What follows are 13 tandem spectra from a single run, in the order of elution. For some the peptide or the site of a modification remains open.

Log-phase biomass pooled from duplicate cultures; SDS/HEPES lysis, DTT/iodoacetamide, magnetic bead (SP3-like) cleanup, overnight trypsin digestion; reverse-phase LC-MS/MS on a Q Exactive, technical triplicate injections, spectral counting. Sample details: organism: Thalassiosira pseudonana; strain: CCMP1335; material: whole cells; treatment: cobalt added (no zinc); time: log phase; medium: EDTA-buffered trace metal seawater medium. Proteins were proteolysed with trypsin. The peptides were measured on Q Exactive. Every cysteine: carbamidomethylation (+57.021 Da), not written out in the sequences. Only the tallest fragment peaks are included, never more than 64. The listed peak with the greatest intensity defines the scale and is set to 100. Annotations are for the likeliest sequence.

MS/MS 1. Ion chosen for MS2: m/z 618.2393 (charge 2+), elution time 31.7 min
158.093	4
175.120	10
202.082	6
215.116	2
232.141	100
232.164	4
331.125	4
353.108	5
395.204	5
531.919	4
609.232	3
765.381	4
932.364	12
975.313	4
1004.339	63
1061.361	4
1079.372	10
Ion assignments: 158.093 (y1-NH3), 175.120 (y1), 202.082 (b2), 215.116 (y2-NH3), 232.141 (y2), 331.125 (internal GTDG), 353.108 (b3), 609.232 (precursor-H2O^2), 1004.339 (b9), 1061.361 (b10)
Match: SNEFCAGTDGR, carrying a sodium ion in place of a proton (+21.982 Da) at an undetermined site 0.40

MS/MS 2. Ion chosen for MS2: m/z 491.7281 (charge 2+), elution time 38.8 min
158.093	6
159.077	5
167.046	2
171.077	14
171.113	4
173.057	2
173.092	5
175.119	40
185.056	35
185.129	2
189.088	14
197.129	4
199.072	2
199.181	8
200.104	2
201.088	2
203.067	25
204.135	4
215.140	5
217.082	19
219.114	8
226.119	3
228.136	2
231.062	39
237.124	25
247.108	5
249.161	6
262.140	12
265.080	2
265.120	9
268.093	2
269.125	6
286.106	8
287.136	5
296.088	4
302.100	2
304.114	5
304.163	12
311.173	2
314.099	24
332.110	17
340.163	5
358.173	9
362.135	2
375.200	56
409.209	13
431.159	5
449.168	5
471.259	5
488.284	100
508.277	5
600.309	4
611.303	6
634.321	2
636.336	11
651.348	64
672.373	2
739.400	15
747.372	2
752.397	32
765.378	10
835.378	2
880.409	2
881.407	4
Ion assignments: 189.088 (a2), 199.072 (b2-H2O), 217.082 (b2), 262.140 (y2), 409.209 (y3), 508.277 (y4), 636.336 (y6), 747.372 (y7-H2O), 765.378 (y7), 880.409 (y8), 881.407 (y8 isotope)
Match: TDEGAVFDK picked at isotope +1 0.85

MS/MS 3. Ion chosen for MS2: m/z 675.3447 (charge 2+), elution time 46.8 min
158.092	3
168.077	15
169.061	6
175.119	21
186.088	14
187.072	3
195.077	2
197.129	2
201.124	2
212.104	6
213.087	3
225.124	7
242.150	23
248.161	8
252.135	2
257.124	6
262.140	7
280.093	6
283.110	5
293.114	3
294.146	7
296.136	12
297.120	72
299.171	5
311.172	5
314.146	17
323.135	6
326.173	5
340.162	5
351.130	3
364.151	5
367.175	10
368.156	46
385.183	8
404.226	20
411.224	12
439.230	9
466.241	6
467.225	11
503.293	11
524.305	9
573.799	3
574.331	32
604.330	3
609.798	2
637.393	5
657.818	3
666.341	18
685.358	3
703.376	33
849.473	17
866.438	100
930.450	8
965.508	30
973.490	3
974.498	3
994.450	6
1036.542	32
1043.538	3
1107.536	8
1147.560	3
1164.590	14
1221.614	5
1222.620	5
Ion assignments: 225.124 (b2-NH3), 242.150 (b2), 262.140 (y2), 604.330 (y6), 930.450 (y9-CH4SO), 994.450 (y9), 1043.538 (y10-CH4SO), 1107.536 (y10)
Match: LQIDM[Oxidation]QATAVDK picked at isotope +1 0.60

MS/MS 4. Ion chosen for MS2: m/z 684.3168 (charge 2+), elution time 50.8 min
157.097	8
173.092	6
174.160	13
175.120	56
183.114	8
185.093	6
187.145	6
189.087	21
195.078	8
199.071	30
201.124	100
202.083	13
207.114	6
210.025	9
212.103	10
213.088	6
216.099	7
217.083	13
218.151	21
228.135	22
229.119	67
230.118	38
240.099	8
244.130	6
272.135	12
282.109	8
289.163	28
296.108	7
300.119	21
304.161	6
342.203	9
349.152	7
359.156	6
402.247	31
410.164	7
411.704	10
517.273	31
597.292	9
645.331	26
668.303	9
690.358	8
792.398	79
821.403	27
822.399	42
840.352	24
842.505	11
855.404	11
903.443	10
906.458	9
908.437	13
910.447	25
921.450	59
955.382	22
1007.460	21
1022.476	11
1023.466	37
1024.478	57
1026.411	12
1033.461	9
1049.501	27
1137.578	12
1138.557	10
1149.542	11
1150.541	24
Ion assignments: 175.120 (y1), 189.087 (a2), 199.071 (b2-H2O), 217.083 (b2), 272.135 (y2-NH3), 289.163 (y2), 300.119 (b3-H2O), 359.156 (internal TQE), 402.247 (y3), 517.273 (y4), 645.331 (y5), 792.398 (y6), 903.443 (y7-H2O), 921.450 (y7), 1049.501 (y8), 1150.541 (y9)
Match: DTTQEFQDINR picked at isotope +1 0.99

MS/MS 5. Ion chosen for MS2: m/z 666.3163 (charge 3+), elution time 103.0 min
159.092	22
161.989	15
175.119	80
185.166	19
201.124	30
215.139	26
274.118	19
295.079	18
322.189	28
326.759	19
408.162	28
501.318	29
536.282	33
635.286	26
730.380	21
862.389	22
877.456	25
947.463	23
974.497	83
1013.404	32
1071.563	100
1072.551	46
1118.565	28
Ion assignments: 175.119 (y1), 295.079 (b2), 408.162 (b3), 501.318 (y4), 536.282 (y9^2), 635.286 (b5), 730.380 (y6), 877.456 (y7), 974.497 (y8), 1071.563 (y9)
Match: M[Dioxidation]MILNSGM[Oxidation]PPFNDINVR 0.60 or MM[Dioxidation]ILNSGM[Oxidation]PPFNDINVR 0.30
The doubt is over which residue is modified.

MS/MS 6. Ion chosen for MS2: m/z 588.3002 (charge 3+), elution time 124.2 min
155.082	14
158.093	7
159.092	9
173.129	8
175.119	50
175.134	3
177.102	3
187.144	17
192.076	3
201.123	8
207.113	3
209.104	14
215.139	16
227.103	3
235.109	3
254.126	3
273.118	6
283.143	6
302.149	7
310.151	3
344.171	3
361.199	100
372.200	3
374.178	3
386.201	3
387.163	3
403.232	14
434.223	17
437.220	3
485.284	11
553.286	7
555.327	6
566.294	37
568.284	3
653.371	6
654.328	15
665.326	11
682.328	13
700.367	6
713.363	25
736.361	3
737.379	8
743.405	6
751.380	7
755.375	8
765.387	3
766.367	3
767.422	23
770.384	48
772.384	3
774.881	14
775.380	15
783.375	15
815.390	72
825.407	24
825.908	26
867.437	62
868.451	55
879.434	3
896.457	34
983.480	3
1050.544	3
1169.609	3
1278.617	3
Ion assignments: 155.082 (internal PG), 158.093 (y1-NH3), 175.119 (y1), 187.144 (a2), 215.139 (b2), 227.103 (internal EP), 273.118 (y2-NH3), 302.149 (internal PGF), 372.200 (internal TNR), 386.201 (y3-NH3), 403.232 (y3), 434.223 (y7^2), 485.284 (b4), 566.294 (y4), 653.371 (b6), 713.363 (y5), 737.379 (b13^2), 766.367 (y13-NH3^2), 767.422 (b7), 770.384 (y6), 774.881 (y13^2), 775.380 (y13^2 isotope), 825.407 (y14^2), 825.908 (y14^2 isotope), 867.437 (y7), 879.434 (b8-NH3), 896.457 (b8), 1050.544 (b10), 1278.617 (y11)
Match: ITNRPANEPGFYLDR 0.99

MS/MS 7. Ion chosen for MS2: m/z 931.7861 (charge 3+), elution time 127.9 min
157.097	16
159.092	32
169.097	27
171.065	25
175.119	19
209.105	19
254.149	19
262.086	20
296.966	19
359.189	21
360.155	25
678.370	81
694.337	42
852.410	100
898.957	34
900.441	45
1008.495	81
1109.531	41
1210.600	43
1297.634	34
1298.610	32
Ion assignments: 157.097 (internal GV), 159.092 (W immonium), 209.105 (b2), 262.086 (internal TC), 678.370 (b6), 694.337 (y7), 852.410 (y9), 1008.495 (y11), 1109.531 (y12), 1210.600 (y13), 1297.634 (y14)
Match: AHLGWIPSATCEAVSTTGVSASSTGTNK picked at isotope +3 0.90

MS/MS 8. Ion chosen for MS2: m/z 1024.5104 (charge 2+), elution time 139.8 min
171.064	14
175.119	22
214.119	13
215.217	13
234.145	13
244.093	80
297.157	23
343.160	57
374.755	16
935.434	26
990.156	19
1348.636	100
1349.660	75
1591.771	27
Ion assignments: 214.119 (internal NV), 234.145 (y2), 244.093 (b2), 343.160 (b3), 1591.771 (y14)
Match: ENVLTAAPFQEHTDFLSK picked at isotope +1 0.90

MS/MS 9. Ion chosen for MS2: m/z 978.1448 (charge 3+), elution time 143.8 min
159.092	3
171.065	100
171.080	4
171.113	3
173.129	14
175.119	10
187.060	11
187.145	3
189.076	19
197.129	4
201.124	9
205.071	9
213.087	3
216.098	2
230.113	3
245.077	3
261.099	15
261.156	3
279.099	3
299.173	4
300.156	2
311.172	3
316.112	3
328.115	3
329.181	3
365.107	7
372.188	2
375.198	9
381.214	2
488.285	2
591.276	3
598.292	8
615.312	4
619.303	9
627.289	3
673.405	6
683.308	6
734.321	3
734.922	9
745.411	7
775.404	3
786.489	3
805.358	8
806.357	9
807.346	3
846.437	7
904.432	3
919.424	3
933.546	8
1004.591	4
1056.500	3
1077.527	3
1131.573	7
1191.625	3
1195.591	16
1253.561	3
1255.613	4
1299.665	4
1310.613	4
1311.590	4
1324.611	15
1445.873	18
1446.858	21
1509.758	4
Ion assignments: 261.156 (y2), 375.198 (y3), 488.285 (y4), 591.276 (b5), 598.292 (y10^2), 627.289 (b11^2), 775.404 (b7), 846.437 (b8), 904.432 (y16^2), 1195.591 (y10), 1253.561 (b11), 1310.613 (y11), 1324.611 (b12)
Match: KFDEALAAYDEAIALDPTNM[Oxidation]TFINNK picked at isotope +1 0.85

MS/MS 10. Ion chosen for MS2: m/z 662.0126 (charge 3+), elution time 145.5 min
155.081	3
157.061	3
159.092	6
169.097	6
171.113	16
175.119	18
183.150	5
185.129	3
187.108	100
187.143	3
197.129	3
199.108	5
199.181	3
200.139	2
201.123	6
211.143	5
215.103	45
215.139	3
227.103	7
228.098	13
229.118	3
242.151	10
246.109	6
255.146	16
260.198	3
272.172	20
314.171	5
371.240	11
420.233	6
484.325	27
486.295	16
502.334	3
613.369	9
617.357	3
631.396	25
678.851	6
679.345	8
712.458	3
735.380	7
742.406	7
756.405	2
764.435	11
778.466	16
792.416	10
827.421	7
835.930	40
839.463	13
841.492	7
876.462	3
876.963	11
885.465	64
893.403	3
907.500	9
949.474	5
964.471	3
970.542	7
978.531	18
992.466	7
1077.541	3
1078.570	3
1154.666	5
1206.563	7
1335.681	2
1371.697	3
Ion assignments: 171.113 (internal IG), 175.119 (y1), 187.108 (a2), 197.129 (internal VP), 215.103 (b2), 255.146 (y2-NH3), 272.172 (y2), 314.171 (b3), 371.240 (y3), 484.325 (y4), 631.396 (y5), 678.851 (y11^2), 778.466 (y6), 792.416 (y13^2), 827.421 (y14-NH3^2), 835.930 (y14^2), 876.462 (y15-H2O^2), 885.465 (y15^2), 907.500 (y7), 1206.563 (b11)
Match: DVVSNIGLEQEFFLVPR plus a sodium ion in place of a proton (+21.982 Da), site not determined 0.90

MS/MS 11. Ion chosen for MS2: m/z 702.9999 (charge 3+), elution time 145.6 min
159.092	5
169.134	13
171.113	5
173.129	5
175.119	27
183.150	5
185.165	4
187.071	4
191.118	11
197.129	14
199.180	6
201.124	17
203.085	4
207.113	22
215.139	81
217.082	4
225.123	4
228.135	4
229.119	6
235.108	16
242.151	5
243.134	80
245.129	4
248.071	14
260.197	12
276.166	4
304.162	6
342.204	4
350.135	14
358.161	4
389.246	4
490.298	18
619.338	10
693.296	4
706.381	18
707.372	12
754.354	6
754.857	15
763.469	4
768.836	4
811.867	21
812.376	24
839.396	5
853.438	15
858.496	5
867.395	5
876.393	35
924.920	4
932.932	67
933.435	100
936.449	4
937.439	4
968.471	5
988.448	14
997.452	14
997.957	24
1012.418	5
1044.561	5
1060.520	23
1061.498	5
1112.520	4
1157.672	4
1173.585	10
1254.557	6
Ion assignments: 175.119 (y1), 201.124 (internal DL-CO), 207.113 (internal FS-CO), 215.139 (a2), 217.082 (internal SE), 225.123 (b2-H2O), 229.119 (internal DL), 235.108 (internal FS), 243.134 (b2), 276.166 (y2), 350.135 (internal DFS), 358.161 (internal IED), 389.246 (y3), 490.298 (y4), 619.338 (y5), 706.381 (y6), 754.354 (y13^2), 811.867 (y14^2), 812.376 (y14^2 isotope), 853.438 (y7), 867.395 (y15-H2O^2), 876.393 (y15^2), 932.932 (y16^2), 933.435 (y16^2 isotope), 968.471 (y8), 988.448 (y17-H2O^2), 997.452 (y17^2), 997.957 (y17^2 isotope), 1254.557 (b11)
Match: LEIEDLAEGFDFSETLTR with a sodium ion in place of a proton (+21.982 Da); the site is not settled 0.90

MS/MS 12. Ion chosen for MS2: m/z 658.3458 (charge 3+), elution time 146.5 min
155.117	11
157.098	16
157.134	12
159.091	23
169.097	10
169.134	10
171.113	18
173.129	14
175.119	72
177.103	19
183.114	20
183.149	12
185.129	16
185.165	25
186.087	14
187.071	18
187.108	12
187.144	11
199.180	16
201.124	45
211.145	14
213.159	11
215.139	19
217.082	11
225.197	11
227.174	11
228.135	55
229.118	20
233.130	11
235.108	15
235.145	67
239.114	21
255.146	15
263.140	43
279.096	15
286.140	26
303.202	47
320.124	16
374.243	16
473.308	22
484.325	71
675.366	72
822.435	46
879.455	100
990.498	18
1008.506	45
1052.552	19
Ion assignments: 228.135 (internal VAG), 235.145 (a2), 263.140 (b2), 286.140 (internal GDI), 303.202 (y3), 320.124 (internal FGD), 374.243 (y4), 473.308 (y5), 675.366 (y7), 822.435 (y8), 879.455 (y9), 990.498 (y10-H2O), 1008.506 (y10)
Match: VYFGDILGVEGFSDVAGVK picked at isotope +1 0.90

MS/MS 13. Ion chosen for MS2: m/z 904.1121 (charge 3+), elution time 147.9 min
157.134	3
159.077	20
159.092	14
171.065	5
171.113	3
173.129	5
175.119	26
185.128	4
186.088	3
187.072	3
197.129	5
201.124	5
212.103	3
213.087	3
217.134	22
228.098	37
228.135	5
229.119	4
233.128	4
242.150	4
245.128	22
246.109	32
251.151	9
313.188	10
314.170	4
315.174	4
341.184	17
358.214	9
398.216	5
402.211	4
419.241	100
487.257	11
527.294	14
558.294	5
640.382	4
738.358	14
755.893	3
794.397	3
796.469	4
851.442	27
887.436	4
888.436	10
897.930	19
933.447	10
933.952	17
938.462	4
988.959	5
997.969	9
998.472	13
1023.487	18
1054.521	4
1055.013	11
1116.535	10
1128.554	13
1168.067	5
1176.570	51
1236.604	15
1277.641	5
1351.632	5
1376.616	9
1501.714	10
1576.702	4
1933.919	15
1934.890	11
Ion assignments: 159.077 (b2), 171.113 (internal LG), 173.129 (internal SL-CO), 175.119 (y1), 201.124 (internal SL), 212.103 (internal PN), 213.087 (internal DP), 217.134 (internal PF-CO), 228.098 (b3-H2O), 228.135 (internal NL), 229.119 (internal DL), 245.128 (internal PF), 246.109 (b3), 314.170 (internal LEA), 341.184 (b4-H2O), 358.214 (internal LPF), 402.211 (y3-NH3), 419.241 (y3), 487.257 (internal PFLE), 558.294 (internal PFLEA), 738.358 (y6), 851.442 (y7), 897.930 (y17^2), 933.447 (y18^2), 933.952 (y18^2 isotope), 988.959 (y19-H2O^2), 997.969 (y19^2), 998.472 (y19^2 isotope), 1023.487 (y9), 1168.067 (y22-NH3^2), 1176.570 (y22^2), 1236.604 (y12)
Match: SASLPFLEAPPNLDGGVGDLGFDPFR, carrying a sodium ion in place of a proton (+21.982 Da) at an undetermined site 0.90